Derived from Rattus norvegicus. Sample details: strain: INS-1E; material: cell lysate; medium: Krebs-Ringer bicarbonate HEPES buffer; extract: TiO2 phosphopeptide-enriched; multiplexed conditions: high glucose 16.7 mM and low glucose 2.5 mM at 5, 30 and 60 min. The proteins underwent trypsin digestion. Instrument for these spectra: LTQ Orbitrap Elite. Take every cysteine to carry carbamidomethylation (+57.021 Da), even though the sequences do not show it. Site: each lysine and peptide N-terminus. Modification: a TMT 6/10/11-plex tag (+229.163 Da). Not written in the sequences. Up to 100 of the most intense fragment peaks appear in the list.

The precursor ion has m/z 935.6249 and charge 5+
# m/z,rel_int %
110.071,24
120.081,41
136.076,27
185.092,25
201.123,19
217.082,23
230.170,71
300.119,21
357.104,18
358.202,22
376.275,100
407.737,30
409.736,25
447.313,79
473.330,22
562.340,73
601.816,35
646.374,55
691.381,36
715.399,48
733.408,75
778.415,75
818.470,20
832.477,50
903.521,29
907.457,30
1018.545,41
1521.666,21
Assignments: y1 (376.275), y2 (447.313), y3 (562.340), y4 (691.381), y5 (778.415), y6 (907.457), b4 (646.374), b5 (733.408), b6 (832.477), b7 (903.521), b8 (1018.545), b5-H2O (715.399), internal DT (217.082), Imm-F (120.081), Imm-Y (136.076), whole tag (230.170)
Possible sequences:
1. YGPVSVADTT[Phospho]GSGAADAKDDDDIDLFGSDDEEESEDAK (25%)
2. YGPVSVADT[Phospho]TGSGAADAKDDDDIDLFGSDDEEESEDAK (20%)
3. YGPVSVADTTGS[Phospho]GAADAKDDDDIDLFGSDDEEESEDAK (20%)
4. YGPVSVADTTGSGAADAKDDDDIDLFGS[Phospho]DDEEESEDAK (20%)
Too few site-determining ions to place the modification firmly.
Organism: Rattus norvegicus